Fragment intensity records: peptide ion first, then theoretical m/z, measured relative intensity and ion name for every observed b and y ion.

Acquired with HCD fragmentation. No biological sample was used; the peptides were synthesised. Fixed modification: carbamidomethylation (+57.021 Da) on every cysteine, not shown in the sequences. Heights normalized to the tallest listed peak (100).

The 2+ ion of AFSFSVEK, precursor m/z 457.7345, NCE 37
147.11 44 y1
219.11 47 b2
276.16 88 y2
306.14 5 b3
375.22 41 y3
422.22 1 y7 2+
462.26 73 y4
609.32 31 y5
696.36 100 y6
843.42 6 y7

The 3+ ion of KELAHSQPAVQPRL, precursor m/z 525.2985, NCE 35
258.14 2 b2
288.20 1 y2
290.17 9 b5 2+
333.68 14 b6 2+
371.23 2 b3
385.26 22 y3
390.74 34 y7 2+
397.71 15 b7 2+
442.27 4 b4
446.24 5 b8 2+
481.76 7 b9 2+
513.31 22 y4
531.29 1 b10 2+
566.81 6 y10 2+
579.32 9 b5
602.33 3 y11 2+
612.38 33 y5
658.88 5 y12 2+
666.36 8 b6
683.42 21 y6
723.40 11 y13 2+
780.47 100 y7
794.42 8 b7
908.53 5 y8
995.56 7 y9
1061.57 1 b10

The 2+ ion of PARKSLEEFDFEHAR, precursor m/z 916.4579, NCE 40
169.10 20 b2
175.12 89 y1
246.16 16 y2
325.20 27 b3
383.21 53 y3
453.29 12 b4
456.25 8 b8 2+
587.30 24 b10 2+
659.33 100 y5
774.35 9 y6
782.45 16 b7
911.49 15 b8
921.42 21 y7
1050.46 18 y8
1173.59 69 b10
1179.51 24 y9
1292.59 16 y10
1379.62 27 y11
1449.70 21 b12
1507.72 18 y12

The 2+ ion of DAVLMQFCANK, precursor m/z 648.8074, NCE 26
147.11 4 y1
187.07 41 b2
261.16 6 y2
286.14 89 b3
332.19 7 y3
384.18 1 y6 2+
399.22 29 b4
449.70 6 y7 2+
492.22 17 y4
506.24 7 y8 2+
530.26 7 b5
555.78 6 y9 2+
639.29 30 y5
658.32 4 b6
767.35 50 y6
805.39 3 b7
898.39 100 y7
965.42 1 b8
1011.48 88 y8
1110.54 7 y9

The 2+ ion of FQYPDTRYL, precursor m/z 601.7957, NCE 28
276.13 92 b2
382.70 13 y6 2+
439.20 11 b3
464.23 15 y7 2+
552.31 37 y4
667.34 8 y5
764.39 100 y6
927.46 81 y7
1055.52 2 y8

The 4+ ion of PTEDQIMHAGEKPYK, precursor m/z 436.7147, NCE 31
147.11 29 y1
199.11 23 b2
204.12 24 y3 2+
268.17 2 y4 2+
310.18 31 y2
310.50 6 y8 3+
328.15 12 b3
354.18 6 y9 3+
361.20 5 y6 2+
396.72 14 y7 2+
407.23 82 y3
443.18 45 b4
465.25 100 y8 2+
476.71 7 b8 2+
530.77 65 y9 2+
535.32 15 y4
540.74 5 b10 2+
571.24 43 b5
587.31 21 y10 2+
605.26 6 b11 2+
651.34 8 y11 2+
684.32 10 b6
708.85 39 y12 2+
721.39 39 y6
773.37 13 y13 2+
792.43 63 y7
815.36 4 b7
929.48 19 y8
1060.52 9 y9

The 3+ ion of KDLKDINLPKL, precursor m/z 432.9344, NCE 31
132.10 37 y1
244.13 11 b2
260.20 31 y2
300.67 5 b5 2+
357.21 13 b3
357.25 100 y3
470.33 19 y4
470.79 11 y8 2+
485.31 10 b4
519.30 3 b9 2+
527.34 8 y9 2+
584.85 15 y10 2+
600.34 13 b5
697.46 5 y6
713.42 8 b6
827.46 19 b7
940.55 24 b8